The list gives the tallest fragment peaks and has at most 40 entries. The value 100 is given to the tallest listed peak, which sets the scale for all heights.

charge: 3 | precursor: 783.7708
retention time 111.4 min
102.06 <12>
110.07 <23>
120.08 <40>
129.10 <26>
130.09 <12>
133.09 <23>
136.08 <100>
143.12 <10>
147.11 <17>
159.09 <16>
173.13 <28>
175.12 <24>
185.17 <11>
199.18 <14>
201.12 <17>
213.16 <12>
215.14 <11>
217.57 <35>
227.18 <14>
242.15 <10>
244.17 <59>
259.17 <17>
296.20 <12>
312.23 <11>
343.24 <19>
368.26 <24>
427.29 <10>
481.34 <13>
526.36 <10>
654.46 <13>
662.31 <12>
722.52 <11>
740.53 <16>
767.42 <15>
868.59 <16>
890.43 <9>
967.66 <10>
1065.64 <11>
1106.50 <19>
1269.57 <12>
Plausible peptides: {"[+57.0215]-KDDFVLDSEYLVTLLVVVPK": 0.35, "KD[+57.0215]DFVLDSEYLVTLLVVVPK": 0.05, "KDD[+57.0215]FVLDSEYLVTLLVVVPK": 0.05, "K[+57.0215]DDFVLDSEYLVTLLVVVPK": 0.05}
Measured neutral mass: 2348.291 Da
Peak assignments (first sequence):
102.06 <12> [immonium E]
110.07 <23> [?]
120.08 <40> [immonium F]
129.10 <26> [y1-18]
130.09 <12> [y1-17]
133.09 <23> [?]
136.08 <100> [immonium Y]
143.12 <10> [?]
147.11 <17> [y1]
159.09 <16> [?]
173.13 <28> [int VT-28]
175.12 <24> [?]
185.17 <11> [int VL-28]
199.18 <14> [int LL-28]
201.12 <17> [int VT]
213.16 <12> [int VL]
215.14 <11> [int TL]
217.57 <35> [?]
227.18 <14> [int LL]
242.15 <10> [?]
244.17 <59> [y2]
259.17 <17> [?]
296.20 <12> [int VVP]
312.23 <11> [int LVV]
343.24 <19> [y3]
368.26 <24> [?]
427.29 <10> [int LVTL]
481.34 <13> [?]
526.36 <10> [?]
654.46 <13> [y6]
662.31 <12> [b5]
722.52 <11> [?]
740.53 <16> [?]
767.42 <15> [?]
868.59 <16> [y8]
890.43 <9> [b7]
967.66 <10> [y9]
1065.64 <11> [?]
1106.50 <19> [b9]
1269.57 <12> [b10]

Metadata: The sample material stems from Homo sapiens. Recorded for this sample: strain: U2OS; material: cells; treatment: MG132 (proteasome inhibitor); dose: 10 µM; time: 4 h; medium: DMEM with 10% fetal bovine serum; extract: diGly (K-ε-GG) antibody enrichment; fraction: pool P1. Proteolytic enzyme: trypsin. Spectra were acquired by HCD fragmentation; the instrument was Q Exactive.